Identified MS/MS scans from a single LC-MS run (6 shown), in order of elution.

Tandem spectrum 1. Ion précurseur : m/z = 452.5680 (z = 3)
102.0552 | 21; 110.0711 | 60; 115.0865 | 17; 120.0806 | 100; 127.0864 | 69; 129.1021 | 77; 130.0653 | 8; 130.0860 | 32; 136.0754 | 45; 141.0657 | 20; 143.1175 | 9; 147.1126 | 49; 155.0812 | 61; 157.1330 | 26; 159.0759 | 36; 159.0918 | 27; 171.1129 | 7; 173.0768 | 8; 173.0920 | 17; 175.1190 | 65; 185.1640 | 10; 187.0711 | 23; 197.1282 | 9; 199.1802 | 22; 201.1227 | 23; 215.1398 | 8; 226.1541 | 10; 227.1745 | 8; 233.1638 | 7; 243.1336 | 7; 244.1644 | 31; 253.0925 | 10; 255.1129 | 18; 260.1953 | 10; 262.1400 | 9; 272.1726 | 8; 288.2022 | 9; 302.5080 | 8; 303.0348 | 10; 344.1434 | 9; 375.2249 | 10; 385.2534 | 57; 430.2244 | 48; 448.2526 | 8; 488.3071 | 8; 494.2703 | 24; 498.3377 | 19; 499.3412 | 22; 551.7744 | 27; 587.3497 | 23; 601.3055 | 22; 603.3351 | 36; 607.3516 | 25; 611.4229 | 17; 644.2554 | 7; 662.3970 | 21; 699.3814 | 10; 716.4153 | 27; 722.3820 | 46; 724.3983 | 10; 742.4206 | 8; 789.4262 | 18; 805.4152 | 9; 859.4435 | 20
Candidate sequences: {"GPVGWHDLATFR": "near certain, 99%"}
Peak identities:
102.0552 | 21 <n/a>; 110.0711 | 60 <immonium H>; 115.0865 | 17 <n/a>; 120.0806 | 100 <immonium F>; 127.0864 | 69 <a2+>; 129.1021 | 77 <n/a>; 130.0653 | 8 <n/a>; 130.0860 | 32 <n/a>; 136.0754 | 45 <n/a>; 141.0657 | 20 <n/a>; 143.1175 | 9 <n/a>; 147.1126 | 49 <n/a>; 155.0812 | 61 <b2+>; 157.1330 | 26 <n/a>; 159.0759 | 36 <n/a>; 159.0918 | 27 <immonium W>; 171.1129 | 7 <n/a>; 173.0768 | 8 <n/a>; 173.0920 | 17 <n/a>; 175.1190 | 65 <y1+>; 185.1640 | 10 <n/a>; 187.0711 | 23 <n/a>; 197.1282 | 9 <n/a>; 199.1802 | 22 <n/a>; 201.1227 | 23 <n/a>; 215.1398 | 8 <n/a>; 226.1541 | 10 <a3+>; 227.1745 | 8 <n/a>; 233.1638 | 7 <n/a>; 243.1336 | 7 <n/a>; 244.1644 | 31 <n/a>; 253.0925 | 10 <n/a>; 255.1129 | 18 <n/a>; 260.1953 | 10 <n/a>; 262.1400 | 9 <n/a>; 272.1726 | 8 <n/a>; 288.2022 | 9 <n/a>; 302.5080 | 8 <n/a>; 303.0348 | 10 <n/a>; 344.1434 | 9 <n/a>; 375.2249 | 10 <n/a>; 385.2534 | 57 <n/a>; 430.2244 | 48 <y7++>; 448.2526 | 8 <n/a>; 488.3071 | 8 <n/a>; 494.2703 | 24 <y4+>; 498.3377 | 19 <n/a>; 499.3412 | 22 <n/a>; 551.7744 | 27 <y9++>; 587.3497 | 23 <n/a>; 601.3055 | 22 <y10++>; 603.3351 | 36 <n/a>; 607.3516 | 25 <y5+>; 611.4229 | 17 <n/a>; 644.2554 | 7 <n/a>; 662.3970 | 21 <n/a>; 699.3814 | 10 <n/a>; 716.4153 | 27 <n/a>; 722.3820 | 46 <y6+>; 724.3983 | 10 <n/a>; 742.4206 | 8 <n/a>; 789.4262 | 18 <n/a>; 805.4152 | 9 <n/a>; 859.4435 | 20 <y7+>

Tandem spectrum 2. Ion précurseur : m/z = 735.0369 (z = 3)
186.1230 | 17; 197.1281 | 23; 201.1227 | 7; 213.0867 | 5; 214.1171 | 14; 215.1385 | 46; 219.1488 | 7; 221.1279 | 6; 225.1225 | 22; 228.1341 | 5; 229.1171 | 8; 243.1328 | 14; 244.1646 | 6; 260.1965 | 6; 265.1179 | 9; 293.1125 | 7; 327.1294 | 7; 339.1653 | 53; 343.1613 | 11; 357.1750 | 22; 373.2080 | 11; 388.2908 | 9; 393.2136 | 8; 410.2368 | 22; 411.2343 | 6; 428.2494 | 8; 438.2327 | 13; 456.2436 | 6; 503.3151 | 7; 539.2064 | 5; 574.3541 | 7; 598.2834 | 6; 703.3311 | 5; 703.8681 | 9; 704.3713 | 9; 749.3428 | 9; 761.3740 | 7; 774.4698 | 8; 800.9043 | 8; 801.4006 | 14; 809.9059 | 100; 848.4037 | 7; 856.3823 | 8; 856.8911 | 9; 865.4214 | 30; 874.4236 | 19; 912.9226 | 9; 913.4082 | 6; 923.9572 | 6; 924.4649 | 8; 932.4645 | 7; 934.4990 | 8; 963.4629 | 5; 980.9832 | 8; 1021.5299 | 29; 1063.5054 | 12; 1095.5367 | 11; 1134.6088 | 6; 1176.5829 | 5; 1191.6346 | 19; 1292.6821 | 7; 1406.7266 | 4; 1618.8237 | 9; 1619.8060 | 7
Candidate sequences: {"ELNVEPDNTGLSC(cam)SLADKIK": "near certain, 99%"}
Peak identities:
186.1230 | 17 <int NV-CO>; 197.1281 | 23 <n/a>; 201.1227 | 7 <int LS>; 213.0867 | 5 <int PD>; 214.1171 | 14 <int NV>; 215.1385 | 46 <a2+>; 219.1488 | 7 <n/a>; 221.1279 | 6 <n/a>; 225.1225 | 22 <b2-H2O+>; 228.1341 | 5 <int LN>; 229.1171 | 8 <int VE>; 243.1328 | 14 <b2+>; 244.1646 | 6 <n/a>; 260.1965 | 6 <y2+>; 265.1179 | 9 <n/a>; 293.1125 | 7 <n/a>; 327.1294 | 7 <int PDN>; 339.1653 | 53 <b3-H2O+>; 343.1613 | 11 <int NVE>; 357.1750 | 22 <b3+>; 373.2080 | 11 <n/a>; 388.2908 | 9 <y3+>; 393.2136 | 8 <n/a>; 410.2368 | 22 <n/a>; 411.2343 | 6 <n/a>; 428.2494 | 8 <a4+>; 438.2327 | 13 <b4-H2O+>; 456.2436 | 6 <b4+>; 503.3151 | 7 <y4+>; 539.2064 | 5 <n/a>; 574.3541 | 7 <y5+>; 598.2834 | 6 <int PDNTGL>; 703.3311 | 5 <n/a>; 703.8681 | 9 <y13++>; 704.3713 | 9 <y13++ 13C>; 749.3428 | 9 <n/a>; 761.3740 | 7 <y14++>; 774.4698 | 8 <y7+>; 800.9043 | 8 <y15-H2O++>; 801.4006 | 14 <y15-H2O++ 13C>; 809.9059 | 100 <y15++>; 848.4037 | 7 <n/a>; 856.3823 | 8 <n/a>; 856.8911 | 9 <n/a>; 865.4214 | 30 <y16-H2O++>; 874.4236 | 19 <y16++>; 912.9226 | 9 <n/a>; 913.4082 | 6 <n/a>; 923.9572 | 6 <y17++>; 924.4649 | 8 <y17++ 13C>; 932.4645 | 7 <n/a>; 934.4990 | 8 <y8+>; 963.4629 | 5 <n/a>; 980.9832 | 8 <y18++>; 1021.5299 | 29 <y9+>; 1063.5054 | 12 <n/a>; 1095.5367 | 11 <n/a>; 1134.6088 | 6 <y10+>; 1176.5829 | 5 <n/a>; 1191.6346 | 19 <y11+>; 1292.6821 | 7 <y12+>; 1406.7266 | 4 <y13+>; 1618.8237 | 9 <n/a>; 1619.8060 | 7 <n/a>

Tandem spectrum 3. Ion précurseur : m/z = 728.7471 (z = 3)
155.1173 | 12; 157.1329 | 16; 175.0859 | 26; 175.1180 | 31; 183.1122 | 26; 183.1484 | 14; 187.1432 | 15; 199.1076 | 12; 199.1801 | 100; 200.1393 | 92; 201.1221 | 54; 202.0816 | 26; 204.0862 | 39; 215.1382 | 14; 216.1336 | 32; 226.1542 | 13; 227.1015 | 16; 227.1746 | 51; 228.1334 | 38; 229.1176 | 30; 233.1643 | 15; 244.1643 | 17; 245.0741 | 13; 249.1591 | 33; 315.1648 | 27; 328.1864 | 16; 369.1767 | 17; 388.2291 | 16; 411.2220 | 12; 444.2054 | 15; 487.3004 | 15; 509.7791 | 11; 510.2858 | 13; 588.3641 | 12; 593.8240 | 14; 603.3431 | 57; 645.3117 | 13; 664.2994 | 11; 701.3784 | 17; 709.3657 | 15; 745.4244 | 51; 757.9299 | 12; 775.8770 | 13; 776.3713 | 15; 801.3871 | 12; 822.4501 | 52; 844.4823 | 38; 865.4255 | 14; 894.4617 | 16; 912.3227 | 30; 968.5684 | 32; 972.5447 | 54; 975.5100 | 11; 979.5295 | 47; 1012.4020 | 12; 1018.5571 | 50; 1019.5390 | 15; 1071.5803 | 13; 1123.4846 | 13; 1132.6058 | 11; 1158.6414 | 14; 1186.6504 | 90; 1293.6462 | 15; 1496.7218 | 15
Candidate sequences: {"LLSNLEISKPAPDFAGTAVIK": "very likely, 90%"}
Peak identities:
155.1173 | 12 <n/a>; 157.1329 | 16 <n/a>; 175.0859 | 26 <n/a>; 175.1180 | 31 <n/a>; 183.1122 | 26 <n/a>; 183.1484 | 14 <n/a>; 187.1432 | 15 <n/a>; 199.1076 | 12 <n/a>; 199.1801 | 100 <a2+>; 200.1393 | 92 <n/a>; 201.1221 | 54 <n/a>; 202.0816 | 26 <n/a>; 204.0862 | 39 <n/a>; 215.1382 | 14 <n/a>; 216.1336 | 32 <n/a>; 226.1542 | 13 <n/a>; 227.1015 | 16 <n/a>; 227.1746 | 51 <b2+>; 228.1334 | 38 <n/a>; 229.1176 | 30 <n/a>; 233.1643 | 15 <n/a>; 244.1643 | 17 <n/a>; 245.0741 | 13 <n/a>; 249.1591 | 33 <n/a>; 315.1648 | 27 <int LSN>; 328.1864 | 16 <n/a>; 369.1767 | 17 <n/a>; 388.2291 | 16 <n/a>; 411.2220 | 12 <b4-NH3+>; 444.2054 | 15 <int SNLE>; 487.3004 | 15 <n/a>; 509.7791 | 11 <y10++>; 510.2858 | 13 <y10++ 13C>; 588.3641 | 12 <y6+>; 593.8240 | 14 <y12++>; 603.3431 | 57 <n/a>; 645.3117 | 13 <n/a>; 664.2994 | 11 <n/a>; 701.3784 | 17 <n/a>; 709.3657 | 15 <n/a>; 745.4244 | 51 <n/a>; 757.9299 | 12 <y15++>; 775.8770 | 13 <n/a>; 776.3713 | 15 <n/a>; 801.3871 | 12 <n/a>; 822.4501 | 52 <y16++>; 844.4823 | 38 <n/a>; 865.4255 | 14 <n/a>; 894.4617 | 16 <n/a>; 912.3227 | 30 <n/a>; 968.5684 | 32 <n/a>; 972.5447 | 54 <n/a>; 975.5100 | 11 <n/a>; 979.5295 | 47 <y19++>; 1012.4020 | 12 <n/a>; 1018.5571 | 50 <y10+>; 1019.5390 | 15 <n/a>; 1071.5803 | 13 <y11-H2O+>; 1123.4846 | 13 <n/a>; 1132.6058 | 11 <n/a>; 1158.6414 | 14 <n/a>; 1186.6504 | 90 <y12+>; 1293.6462 | 15 <n/a>; 1496.7218 | 15 <n/a>

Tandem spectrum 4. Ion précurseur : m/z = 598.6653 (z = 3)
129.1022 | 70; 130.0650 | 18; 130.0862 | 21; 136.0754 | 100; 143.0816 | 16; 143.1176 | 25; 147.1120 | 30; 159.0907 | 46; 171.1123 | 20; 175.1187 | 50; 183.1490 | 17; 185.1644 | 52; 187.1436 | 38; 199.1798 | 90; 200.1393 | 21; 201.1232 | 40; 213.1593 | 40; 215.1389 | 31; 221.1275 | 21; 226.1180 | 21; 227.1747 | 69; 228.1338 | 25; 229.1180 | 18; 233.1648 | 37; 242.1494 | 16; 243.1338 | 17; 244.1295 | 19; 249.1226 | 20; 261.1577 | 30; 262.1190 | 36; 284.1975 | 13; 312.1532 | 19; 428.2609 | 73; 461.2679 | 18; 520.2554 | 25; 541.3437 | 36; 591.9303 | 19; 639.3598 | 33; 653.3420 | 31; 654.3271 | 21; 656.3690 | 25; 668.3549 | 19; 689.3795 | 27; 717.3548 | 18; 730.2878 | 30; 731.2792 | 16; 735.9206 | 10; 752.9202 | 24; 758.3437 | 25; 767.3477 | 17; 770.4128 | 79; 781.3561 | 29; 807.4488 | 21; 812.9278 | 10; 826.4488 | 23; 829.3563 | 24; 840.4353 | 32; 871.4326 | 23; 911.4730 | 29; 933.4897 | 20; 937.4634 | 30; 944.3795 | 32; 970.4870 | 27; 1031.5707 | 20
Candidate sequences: {"AAFNIFVDKVVEVTNK": "very likely, 90%"}
Peak identities:
129.1022 | 70 <y1-H2O+>; 130.0650 | 18 <n/a>; 130.0862 | 21 <y1-NH3+>; 136.0754 | 100 <n/a>; 143.0816 | 16 <b2+>; 143.1176 | 25 <n/a>; 147.1120 | 30 <y1+>; 159.0907 | 46 <n/a>; 171.1123 | 20 <n/a>; 175.1187 | 50 <n/a>; 183.1490 | 17 <n/a>; 185.1644 | 52 <n/a>; 187.1436 | 38 <n/a>; 199.1798 | 90 <n/a>; 200.1393 | 21 <n/a>; 201.1232 | 40 <n/a>; 213.1593 | 40 <n/a>; 215.1389 | 31 <n/a>; 221.1275 | 21 <n/a>; 226.1180 | 21 <n/a>; 227.1747 | 69 <n/a>; 228.1338 | 25 <n/a>; 229.1180 | 18 <n/a>; 233.1648 | 37 <n/a>; 242.1494 | 16 <n/a>; 243.1338 | 17 <n/a>; 244.1295 | 19 <y2-NH3+>; 249.1226 | 20 <n/a>; 261.1577 | 30 <y2+>; 262.1190 | 36 <n/a>; 284.1975 | 13 <n/a>; 312.1532 | 19 <n/a>; 428.2609 | 73 <n/a>; 461.2679 | 18 <y4+>; 520.2554 | 25 <n/a>; 541.3437 | 36 <n/a>; 591.9303 | 19 <n/a>; 639.3598 | 33 <y11++>; 653.3420 | 31 <n/a>; 654.3271 | 21 <n/a>; 656.3690 | 25 <n/a>; 668.3549 | 19 <n/a>; 689.3795 | 27 <y6+>; 717.3548 | 18 <n/a>; 730.2878 | 30 <n/a>; 731.2792 | 16 <n/a>; 735.9206 | 10 <n/a>; 752.9202 | 24 <y13++>; 758.3437 | 25 <n/a>; 767.3477 | 17 <n/a>; 770.4128 | 79 <n/a>; 781.3561 | 29 <n/a>; 807.4488 | 21 <n/a>; 812.9278 | 10 <n/a>; 826.4488 | 23 <y14++>; 829.3563 | 24 <n/a>; 840.4353 | 32 <n/a>; 871.4326 | 23 <n/a>; 911.4730 | 29 <n/a>; 933.4897 | 20 <n/a>; 937.4634 | 30 <n/a>; 944.3795 | 32 <n/a>; 970.4870 | 27 <n/a>; 1031.5707 | 20 <y9+>

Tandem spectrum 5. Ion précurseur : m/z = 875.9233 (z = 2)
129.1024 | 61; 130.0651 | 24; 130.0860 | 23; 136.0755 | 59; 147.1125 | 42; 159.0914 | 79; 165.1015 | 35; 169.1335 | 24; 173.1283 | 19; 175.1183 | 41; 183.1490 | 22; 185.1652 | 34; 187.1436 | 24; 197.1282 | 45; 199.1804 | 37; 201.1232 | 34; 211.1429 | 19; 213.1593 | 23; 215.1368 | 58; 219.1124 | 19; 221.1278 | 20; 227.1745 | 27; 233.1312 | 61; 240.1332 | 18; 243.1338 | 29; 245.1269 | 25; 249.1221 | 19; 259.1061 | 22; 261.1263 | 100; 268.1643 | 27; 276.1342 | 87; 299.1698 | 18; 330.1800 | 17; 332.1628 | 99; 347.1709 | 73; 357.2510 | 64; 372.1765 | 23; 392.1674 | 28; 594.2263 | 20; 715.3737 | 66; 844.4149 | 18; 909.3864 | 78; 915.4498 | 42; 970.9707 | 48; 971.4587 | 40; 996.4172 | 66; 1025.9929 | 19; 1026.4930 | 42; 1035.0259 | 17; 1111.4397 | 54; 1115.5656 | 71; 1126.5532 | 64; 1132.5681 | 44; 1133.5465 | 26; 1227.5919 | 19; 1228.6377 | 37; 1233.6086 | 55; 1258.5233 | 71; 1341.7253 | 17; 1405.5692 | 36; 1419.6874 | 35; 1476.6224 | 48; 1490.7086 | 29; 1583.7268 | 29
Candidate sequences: {"M(ox)LAWTGNDDNFLPLK": "very likely, 90%"}
Peak identities:
129.1024 | 61 <y1-H2O+>; 130.0651 | 24 <n/a>; 130.0860 | 23 <y1-NH3+>; 136.0755 | 59 <n/a>; 147.1125 | 42 <y1+>; 159.0914 | 79 <immonium W>; 165.1015 | 35 <n/a>; 169.1335 | 24 <n/a>; 173.1283 | 19 <n/a>; 175.1183 | 41 <n/a>; 183.1490 | 22 <n/a>; 185.1652 | 34 <n/a>; 187.1436 | 24 <n/a>; 197.1282 | 45 <b2-CH4SO+>; 199.1804 | 37 <n/a>; 201.1232 | 34 <n/a>; 211.1429 | 19 <n/a>; 213.1593 | 23 <n/a>; 215.1368 | 58 <n/a>; 219.1124 | 19 <n/a>; 221.1278 | 20 <n/a>; 227.1745 | 27 <n/a>; 233.1312 | 61 <a2+>; 240.1332 | 18 <n/a>; 243.1338 | 29 <n/a>; 245.1269 | 25 <n/a>; 249.1221 | 19 <n/a>; 259.1061 | 22 <n/a>; 261.1263 | 100 <b2+>; 268.1643 | 27 <b3-CH4SO+>; 276.1342 | 87 <n/a>; 299.1698 | 18 <n/a>; 330.1800 | 17 <n/a>; 332.1628 | 99 <b3+>; 347.1709 | 73 <n/a>; 357.2510 | 64 <y3+>; 372.1765 | 23 <n/a>; 392.1674 | 28 <n/a>; 594.2263 | 20 <n/a>; 715.3737 | 66 <n/a>; 844.4149 | 18 <n/a>; 909.3864 | 78 <n/a>; 915.4498 | 42 <n/a>; 970.9707 | 48 <n/a>; 971.4587 | 40 <n/a>; 996.4172 | 66 <n/a>; 1025.9929 | 19 <n/a>; 1026.4930 | 42 <n/a>; 1035.0259 | 17 <n/a>; 1111.4397 | 54 <n/a>; 1115.5656 | 71 <n/a>; 1126.5532 | 64 <n/a>; 1132.5681 | 44 <y10+>; 1133.5465 | 26 <n/a>; 1227.5919 | 19 <n/a>; 1228.6377 | 37 <n/a>; 1233.6086 | 55 <y11+>; 1258.5233 | 71 <n/a>; 1341.7253 | 17 <n/a>; 1405.5692 | 36 <n/a>; 1419.6874 | 35 <y12+>; 1476.6224 | 48 <n/a>; 1490.7086 | 29 <n/a>; 1583.7268 | 29 <n/a>

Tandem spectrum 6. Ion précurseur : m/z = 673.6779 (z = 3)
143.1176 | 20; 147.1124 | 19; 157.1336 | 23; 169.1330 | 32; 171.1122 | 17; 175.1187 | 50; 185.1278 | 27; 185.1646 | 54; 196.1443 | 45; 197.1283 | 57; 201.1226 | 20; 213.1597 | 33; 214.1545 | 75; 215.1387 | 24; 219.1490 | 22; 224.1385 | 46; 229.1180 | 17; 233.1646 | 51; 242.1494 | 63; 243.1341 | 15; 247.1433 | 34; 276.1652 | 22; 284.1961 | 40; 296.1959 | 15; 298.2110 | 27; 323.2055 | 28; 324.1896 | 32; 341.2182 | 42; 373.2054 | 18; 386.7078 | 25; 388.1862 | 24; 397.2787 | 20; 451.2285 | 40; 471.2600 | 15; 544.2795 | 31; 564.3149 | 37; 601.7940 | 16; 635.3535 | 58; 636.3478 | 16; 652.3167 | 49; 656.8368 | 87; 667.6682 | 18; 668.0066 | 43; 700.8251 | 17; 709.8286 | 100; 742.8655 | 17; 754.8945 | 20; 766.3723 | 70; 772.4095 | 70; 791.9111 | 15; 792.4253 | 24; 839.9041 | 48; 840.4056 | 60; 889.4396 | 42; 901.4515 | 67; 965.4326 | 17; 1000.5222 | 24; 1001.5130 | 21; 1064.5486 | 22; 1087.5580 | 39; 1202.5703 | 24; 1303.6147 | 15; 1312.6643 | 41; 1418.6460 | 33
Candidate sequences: {"QLVFIDTDSVEHAIFER": "near certain, 99%"}
Peak identities:
143.1176 | 20 <n/a>; 147.1124 | 19 <n/a>; 157.1336 | 23 <int AI-CO>; 169.1330 | 32 <n/a>; 171.1122 | 17 <n/a>; 175.1187 | 50 <y1+>; 185.1278 | 27 <int AI>; 185.1646 | 54 <int LV-CO>; 196.1443 | 45 <n/a>; 197.1283 | 57 <n/a>; 201.1226 | 20 <int ID-CO>; 213.1597 | 33 <int LV>; 214.1545 | 75 <a2+>; 215.1387 | 24 <n/a>; 219.1490 | 22 <int VF-CO>; 224.1385 | 46 <b2-H2O+>; 229.1180 | 17 <int ID>; 233.1646 | 51 <n/a>; 242.1494 | 63 <b2+>; 243.1341 | 15 <n/a>; 247.1433 | 34 <int VF>; 276.1652 | 22 <n/a>; 284.1961 | 40 <n/a>; 296.1959 | 15 <n/a>; 298.2110 | 27 <n/a>; 323.2055 | 28 <b3-H2O+>; 324.1896 | 32 <b3-NH3+>; 341.2182 | 42 <b3+>; 373.2054 | 18 <n/a>; 386.7078 | 25 <y6++>; 388.1862 | 24 <n/a>; 397.2787 | 20 <n/a>; 451.2285 | 40 <y3+>; 471.2600 | 15 <b4-NH3+>; 544.2795 | 31 <y9++>; 564.3149 | 37 <y4+>; 601.7940 | 16 <y10++>; 635.3535 | 58 <y5+>; 636.3478 | 16 <n/a>; 652.3167 | 49 <y11++>; 656.8368 | 87 <n/a>; 667.6682 | 18 <p-H2O+++>; 668.0066 | 43 <p-NH3+++>; 700.8251 | 17 <y12-H2O++>; 709.8286 | 100 <y12++>; 742.8655 | 17 <n/a>; 754.8945 | 20 <n/a>; 766.3723 | 70 <y13++>; 772.4095 | 70 <y6+>; 791.9111 | 15 <n/a>; 792.4253 | 24 <n/a>; 839.9041 | 48 <y14++>; 840.4056 | 60 <y14++ 13C>; 889.4396 | 42 <y15++>; 901.4515 | 67 <y7+>; 965.4326 | 17 <n/a>; 1000.5222 | 24 <y8+>; 1001.5130 | 21 <n/a>; 1064.5486 | 22 <n/a>; 1087.5580 | 39 <y9+>; 1202.5703 | 24 <y10+>; 1303.6147 | 15 <y11+>; 1312.6643 | 41 <n/a>; 1418.6460 | 33 <y12+>

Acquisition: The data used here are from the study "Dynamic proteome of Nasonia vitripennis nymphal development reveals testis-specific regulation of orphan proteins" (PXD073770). Material from Nasonia vitripennis was analysed. For digestion, trypsin was used. The instrument used was Q Exactive HF.